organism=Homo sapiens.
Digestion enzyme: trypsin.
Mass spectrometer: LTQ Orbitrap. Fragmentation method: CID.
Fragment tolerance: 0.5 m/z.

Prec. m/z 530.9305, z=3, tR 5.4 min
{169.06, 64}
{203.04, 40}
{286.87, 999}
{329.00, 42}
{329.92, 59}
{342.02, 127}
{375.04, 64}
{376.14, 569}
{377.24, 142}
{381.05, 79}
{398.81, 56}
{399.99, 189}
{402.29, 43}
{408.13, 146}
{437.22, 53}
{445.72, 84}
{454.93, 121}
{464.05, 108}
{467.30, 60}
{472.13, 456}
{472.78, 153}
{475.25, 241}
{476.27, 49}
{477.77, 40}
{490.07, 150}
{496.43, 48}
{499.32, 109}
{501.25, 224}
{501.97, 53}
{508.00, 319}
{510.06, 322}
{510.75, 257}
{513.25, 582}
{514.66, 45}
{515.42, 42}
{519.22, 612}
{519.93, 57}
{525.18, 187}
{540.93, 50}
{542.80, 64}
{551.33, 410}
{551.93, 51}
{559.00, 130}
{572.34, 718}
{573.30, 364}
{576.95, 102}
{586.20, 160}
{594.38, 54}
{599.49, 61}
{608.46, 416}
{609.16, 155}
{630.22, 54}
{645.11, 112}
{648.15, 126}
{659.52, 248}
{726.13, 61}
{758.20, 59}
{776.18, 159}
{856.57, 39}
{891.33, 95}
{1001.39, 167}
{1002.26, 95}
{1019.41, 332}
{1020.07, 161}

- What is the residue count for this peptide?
  Residues: 13.

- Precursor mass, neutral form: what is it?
  The value is 1589.770 Da, the product of (m/z − 1.00728) and 3.

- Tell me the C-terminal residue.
  That is lysine (K).

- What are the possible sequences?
  GSETDSAQDQPVK(+229.16)
Est. probability: 99%

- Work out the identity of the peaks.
  286.87: y3 2+ | 375.04: b4 | 376.14: y1 | 377.24: y1 M+1 | 408.13: y5 2+ | 437.22: b9-H2O 2+ | 472.13: y6 2+ or b5-H2O | 475.25: y2 | 476.27: y2 M+1 | 490.07: b5 | 501.25: b10-H2O 2+ | 508.00: y7 2+ | 510.06: b10 2+ | 525.18: prec-H2O 3+ | 551.33: y8 2+ | 572.34: y3 | 573.30: y3 M+1 | 608.46: b12 2+ | 609.16: y9 2+ | 630.22: b7-H2O | 648.15: b7 | 659.52: y10 2+ | 776.18: b8 | 891.33: b9 | 1019.41: b10

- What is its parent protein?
  Glycylpeptide N-tetradecanoyltransferase 1 (NMT1, P30419), residues 68 to 80.

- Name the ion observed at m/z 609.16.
  m/z 609.16: y9 2+, the last 9 residues (DSAQDQPVK), charge 2+.